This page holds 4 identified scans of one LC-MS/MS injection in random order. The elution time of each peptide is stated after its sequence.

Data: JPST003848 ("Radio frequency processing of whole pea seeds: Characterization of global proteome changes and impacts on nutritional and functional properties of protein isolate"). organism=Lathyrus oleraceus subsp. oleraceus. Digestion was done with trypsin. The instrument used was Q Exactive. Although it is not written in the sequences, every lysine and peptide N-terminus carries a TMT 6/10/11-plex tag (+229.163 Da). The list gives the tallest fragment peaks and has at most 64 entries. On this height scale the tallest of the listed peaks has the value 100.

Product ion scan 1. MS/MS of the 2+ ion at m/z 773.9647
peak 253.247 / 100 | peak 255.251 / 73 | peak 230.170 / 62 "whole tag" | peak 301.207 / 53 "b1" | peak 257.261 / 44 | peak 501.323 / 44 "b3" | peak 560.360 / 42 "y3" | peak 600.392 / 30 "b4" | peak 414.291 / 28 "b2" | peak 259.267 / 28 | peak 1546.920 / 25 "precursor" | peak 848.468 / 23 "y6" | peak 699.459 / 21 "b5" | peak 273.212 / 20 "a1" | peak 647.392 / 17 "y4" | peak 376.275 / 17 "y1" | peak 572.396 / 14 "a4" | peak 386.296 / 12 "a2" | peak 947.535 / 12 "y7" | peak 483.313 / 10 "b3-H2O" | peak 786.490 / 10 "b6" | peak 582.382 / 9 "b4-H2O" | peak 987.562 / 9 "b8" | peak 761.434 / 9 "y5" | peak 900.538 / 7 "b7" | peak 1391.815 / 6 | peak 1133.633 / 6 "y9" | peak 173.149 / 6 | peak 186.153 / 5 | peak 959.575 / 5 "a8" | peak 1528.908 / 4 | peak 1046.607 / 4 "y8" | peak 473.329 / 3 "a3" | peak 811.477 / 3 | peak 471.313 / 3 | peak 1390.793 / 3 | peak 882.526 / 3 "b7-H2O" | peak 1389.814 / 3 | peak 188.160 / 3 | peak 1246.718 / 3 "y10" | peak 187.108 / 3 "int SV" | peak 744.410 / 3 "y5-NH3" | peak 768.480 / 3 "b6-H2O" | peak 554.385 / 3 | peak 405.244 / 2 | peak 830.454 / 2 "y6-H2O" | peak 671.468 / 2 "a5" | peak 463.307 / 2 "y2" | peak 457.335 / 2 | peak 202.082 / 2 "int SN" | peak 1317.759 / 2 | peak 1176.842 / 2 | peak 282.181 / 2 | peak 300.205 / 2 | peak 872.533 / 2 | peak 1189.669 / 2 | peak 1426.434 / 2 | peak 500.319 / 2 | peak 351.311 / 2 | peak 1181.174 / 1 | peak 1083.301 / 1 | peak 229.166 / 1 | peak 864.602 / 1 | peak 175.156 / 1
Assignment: AISVVSNSPSK
Est. probability: 99%
Eluted at 43.1 min

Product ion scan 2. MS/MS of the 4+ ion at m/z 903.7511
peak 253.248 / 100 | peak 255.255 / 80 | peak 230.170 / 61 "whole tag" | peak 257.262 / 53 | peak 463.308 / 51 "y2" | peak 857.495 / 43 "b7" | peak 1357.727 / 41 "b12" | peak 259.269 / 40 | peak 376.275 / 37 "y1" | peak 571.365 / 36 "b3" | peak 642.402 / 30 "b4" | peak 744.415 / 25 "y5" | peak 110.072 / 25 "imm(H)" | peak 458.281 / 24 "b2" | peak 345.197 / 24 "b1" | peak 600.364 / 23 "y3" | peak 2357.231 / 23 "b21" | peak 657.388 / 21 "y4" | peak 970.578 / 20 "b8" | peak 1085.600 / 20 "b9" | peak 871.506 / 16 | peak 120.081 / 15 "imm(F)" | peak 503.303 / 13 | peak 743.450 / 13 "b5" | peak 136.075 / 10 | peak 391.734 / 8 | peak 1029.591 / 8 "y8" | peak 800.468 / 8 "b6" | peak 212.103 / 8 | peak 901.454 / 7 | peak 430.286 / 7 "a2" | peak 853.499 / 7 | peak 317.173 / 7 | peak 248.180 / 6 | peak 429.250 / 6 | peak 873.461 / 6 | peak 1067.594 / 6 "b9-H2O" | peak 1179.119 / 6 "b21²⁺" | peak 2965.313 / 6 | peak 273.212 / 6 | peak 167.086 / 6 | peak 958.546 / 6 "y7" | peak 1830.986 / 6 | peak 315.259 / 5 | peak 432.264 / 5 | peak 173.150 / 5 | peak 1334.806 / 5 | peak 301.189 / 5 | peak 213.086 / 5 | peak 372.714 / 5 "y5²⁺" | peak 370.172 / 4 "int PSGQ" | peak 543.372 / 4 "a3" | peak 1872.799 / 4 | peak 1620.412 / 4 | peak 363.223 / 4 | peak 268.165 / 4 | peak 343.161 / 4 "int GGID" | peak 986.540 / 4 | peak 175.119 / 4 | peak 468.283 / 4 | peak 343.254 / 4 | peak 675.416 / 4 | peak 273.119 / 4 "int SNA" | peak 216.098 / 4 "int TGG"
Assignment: DLIATGGIDSNAVIFDRPSGQILATLSGHSK
Est. probability: 98%
Eluted at 75.6 min

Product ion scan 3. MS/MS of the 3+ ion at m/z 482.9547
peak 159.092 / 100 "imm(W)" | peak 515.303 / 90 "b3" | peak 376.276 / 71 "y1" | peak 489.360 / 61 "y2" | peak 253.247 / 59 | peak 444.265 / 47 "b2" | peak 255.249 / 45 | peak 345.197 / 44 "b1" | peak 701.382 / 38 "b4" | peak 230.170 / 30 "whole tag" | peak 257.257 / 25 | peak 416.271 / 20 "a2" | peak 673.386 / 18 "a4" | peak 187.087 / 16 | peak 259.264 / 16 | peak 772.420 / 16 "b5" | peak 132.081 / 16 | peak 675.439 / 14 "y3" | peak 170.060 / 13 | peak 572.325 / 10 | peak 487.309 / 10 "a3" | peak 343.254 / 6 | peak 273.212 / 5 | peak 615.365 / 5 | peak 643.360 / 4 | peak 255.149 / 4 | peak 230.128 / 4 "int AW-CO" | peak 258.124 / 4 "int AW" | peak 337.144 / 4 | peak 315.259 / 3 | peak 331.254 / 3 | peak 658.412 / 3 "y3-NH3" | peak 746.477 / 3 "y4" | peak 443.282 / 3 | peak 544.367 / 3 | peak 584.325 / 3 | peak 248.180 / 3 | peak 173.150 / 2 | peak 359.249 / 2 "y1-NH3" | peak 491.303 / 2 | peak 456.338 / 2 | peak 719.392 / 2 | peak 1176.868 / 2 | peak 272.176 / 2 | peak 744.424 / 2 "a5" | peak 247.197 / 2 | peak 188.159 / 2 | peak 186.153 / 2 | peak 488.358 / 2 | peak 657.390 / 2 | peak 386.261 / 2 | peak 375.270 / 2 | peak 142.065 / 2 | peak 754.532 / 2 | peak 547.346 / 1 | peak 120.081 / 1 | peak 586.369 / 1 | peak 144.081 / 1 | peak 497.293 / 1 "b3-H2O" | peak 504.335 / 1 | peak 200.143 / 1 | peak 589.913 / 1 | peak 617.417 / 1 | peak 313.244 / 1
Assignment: DVAWAWLK
Est. probability: 99%
Eluted at 72.2 min

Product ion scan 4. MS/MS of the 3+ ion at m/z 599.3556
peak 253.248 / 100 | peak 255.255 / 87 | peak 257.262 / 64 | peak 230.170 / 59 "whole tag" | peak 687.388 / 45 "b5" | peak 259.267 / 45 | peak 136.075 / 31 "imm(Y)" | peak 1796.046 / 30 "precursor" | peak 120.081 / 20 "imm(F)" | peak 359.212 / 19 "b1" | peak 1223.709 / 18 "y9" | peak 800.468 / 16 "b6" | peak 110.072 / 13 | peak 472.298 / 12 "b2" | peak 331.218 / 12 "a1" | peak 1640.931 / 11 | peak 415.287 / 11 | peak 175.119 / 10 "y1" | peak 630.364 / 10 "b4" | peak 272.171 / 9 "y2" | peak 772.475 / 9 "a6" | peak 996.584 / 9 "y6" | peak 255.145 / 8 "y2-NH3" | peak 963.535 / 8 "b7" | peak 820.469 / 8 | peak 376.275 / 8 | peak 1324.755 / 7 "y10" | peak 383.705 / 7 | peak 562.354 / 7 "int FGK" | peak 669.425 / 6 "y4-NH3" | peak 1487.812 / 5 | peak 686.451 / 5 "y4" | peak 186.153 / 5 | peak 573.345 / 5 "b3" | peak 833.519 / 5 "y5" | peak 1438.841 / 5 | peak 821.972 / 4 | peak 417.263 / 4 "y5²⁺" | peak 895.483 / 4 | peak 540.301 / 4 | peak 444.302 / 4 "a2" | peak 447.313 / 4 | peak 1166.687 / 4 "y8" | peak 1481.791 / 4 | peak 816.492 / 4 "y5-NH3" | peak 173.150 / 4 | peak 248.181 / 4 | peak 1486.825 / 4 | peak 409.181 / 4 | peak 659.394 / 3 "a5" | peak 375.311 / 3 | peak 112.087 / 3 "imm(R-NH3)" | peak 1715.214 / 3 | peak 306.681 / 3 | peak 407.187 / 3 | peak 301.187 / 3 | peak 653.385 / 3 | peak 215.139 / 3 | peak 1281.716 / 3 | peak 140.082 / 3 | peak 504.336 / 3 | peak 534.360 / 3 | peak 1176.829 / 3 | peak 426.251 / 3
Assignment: ELTGGIYFGKPR
Est. probability: 99%
Eluted at 52.4 min